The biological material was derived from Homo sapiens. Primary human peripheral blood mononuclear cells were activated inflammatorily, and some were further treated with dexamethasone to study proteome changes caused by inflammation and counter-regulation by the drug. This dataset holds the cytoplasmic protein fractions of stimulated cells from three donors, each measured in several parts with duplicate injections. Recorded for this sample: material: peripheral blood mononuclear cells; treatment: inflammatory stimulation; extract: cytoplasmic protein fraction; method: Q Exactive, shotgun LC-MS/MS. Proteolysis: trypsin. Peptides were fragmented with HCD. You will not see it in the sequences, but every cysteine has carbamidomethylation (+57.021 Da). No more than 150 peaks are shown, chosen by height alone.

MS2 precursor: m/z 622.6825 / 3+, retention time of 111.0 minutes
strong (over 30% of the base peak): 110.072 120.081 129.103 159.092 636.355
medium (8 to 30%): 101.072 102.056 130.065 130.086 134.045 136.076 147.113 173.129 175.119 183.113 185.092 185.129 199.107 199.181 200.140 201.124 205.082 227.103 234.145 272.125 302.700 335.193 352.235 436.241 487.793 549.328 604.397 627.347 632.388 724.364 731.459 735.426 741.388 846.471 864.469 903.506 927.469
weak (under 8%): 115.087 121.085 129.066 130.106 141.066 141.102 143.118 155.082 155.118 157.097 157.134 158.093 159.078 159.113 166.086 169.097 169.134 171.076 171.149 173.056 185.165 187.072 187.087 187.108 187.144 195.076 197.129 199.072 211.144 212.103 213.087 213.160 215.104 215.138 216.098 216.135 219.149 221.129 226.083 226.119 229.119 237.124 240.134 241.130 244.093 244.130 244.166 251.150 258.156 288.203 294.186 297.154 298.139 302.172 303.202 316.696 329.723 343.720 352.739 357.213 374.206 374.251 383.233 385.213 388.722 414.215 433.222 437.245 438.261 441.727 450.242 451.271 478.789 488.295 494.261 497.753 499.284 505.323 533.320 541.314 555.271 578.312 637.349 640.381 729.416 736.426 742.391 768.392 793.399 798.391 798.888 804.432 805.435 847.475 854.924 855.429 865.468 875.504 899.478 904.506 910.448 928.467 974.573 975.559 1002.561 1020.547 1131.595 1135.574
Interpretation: TRKFVVDGVEVSITTSK - 99%
Modifications: none | Calculated monoisotopic mass: 1865.0258 Da | Precursor mass error: -0.1 ppm | Share of listed intensity explained: 34% | Bonds covered: 13 of 16 | Species: Homo sapiens | Neutral mass: 1865.026 Da
Assignments: 102.06 -> E immonium; 120.08 -> F immonium; 121.09 -> F immonium+i; 129.10 -> y_1-H2O; 130.09 -> y_1-NH3; 130.11 -> y_1-H2O+i; 147.11 -> y_1; 216.14 -> y_2-H2O; 234.15 -> y_2; 241.13 -> b_2-NH3; 258.16 -> b_2; 272.13 -> int VDG; 302.17 -> int SIT; 316.70 -> b_5^2; 335.19 -> y_3; 436.24 -> y_4; 437.25 -> y_4+i; 505.32 -> a_4; 533.32 -> b_4; 549.33 -> y_5; 604.40 -> a_5; 632.39 -> b_5; 636.36 -> y_6; 731.46 -> b_6; 735.43 -> y_7; 736.43 -> y_7+i; 864.47 -> y_8; 865.47 -> y_8+i; 903.51 -> b_8; 904.51 -> b_8+i